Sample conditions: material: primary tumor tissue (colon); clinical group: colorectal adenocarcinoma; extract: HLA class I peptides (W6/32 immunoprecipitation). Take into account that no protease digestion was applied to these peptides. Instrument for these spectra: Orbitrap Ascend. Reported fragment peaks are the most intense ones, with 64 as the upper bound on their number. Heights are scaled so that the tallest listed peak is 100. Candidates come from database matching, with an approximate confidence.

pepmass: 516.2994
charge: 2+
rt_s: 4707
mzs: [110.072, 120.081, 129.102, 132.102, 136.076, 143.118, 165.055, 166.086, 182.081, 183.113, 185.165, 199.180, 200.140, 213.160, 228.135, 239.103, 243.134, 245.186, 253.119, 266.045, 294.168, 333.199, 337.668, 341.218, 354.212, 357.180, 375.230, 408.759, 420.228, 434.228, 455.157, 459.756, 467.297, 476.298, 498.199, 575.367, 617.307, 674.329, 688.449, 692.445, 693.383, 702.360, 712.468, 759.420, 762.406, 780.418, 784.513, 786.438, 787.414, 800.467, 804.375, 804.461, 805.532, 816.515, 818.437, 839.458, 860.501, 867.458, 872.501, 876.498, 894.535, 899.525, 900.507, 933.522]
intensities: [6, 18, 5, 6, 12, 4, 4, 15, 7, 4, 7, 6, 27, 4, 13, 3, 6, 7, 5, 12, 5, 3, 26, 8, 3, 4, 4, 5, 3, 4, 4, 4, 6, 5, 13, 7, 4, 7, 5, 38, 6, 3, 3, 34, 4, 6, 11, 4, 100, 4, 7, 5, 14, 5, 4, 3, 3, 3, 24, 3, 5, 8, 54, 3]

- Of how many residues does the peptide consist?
  Residue count: 8.

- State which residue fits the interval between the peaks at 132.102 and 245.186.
  Observed 113.084, residue mass 113.084, matched to leucine or isoleucine (L/I).

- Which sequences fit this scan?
  1. HRHWGLLL 0.99

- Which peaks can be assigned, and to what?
  132.102 → y1
245.186 → y2
894.535 → y7
294.168 → b2
617.307 → b4
674.329 → b5
337.668 → b5++
787.414 → b6
759.420 → a6
110.072 → imm. H
Likely co-fragmented peptide: NLLPKLHVV (2+, m/z 516.83): b2 228.135, b3 341.218, y3 354.212, y4 467.297, y6 692.445, y7 805.532, b7 816.515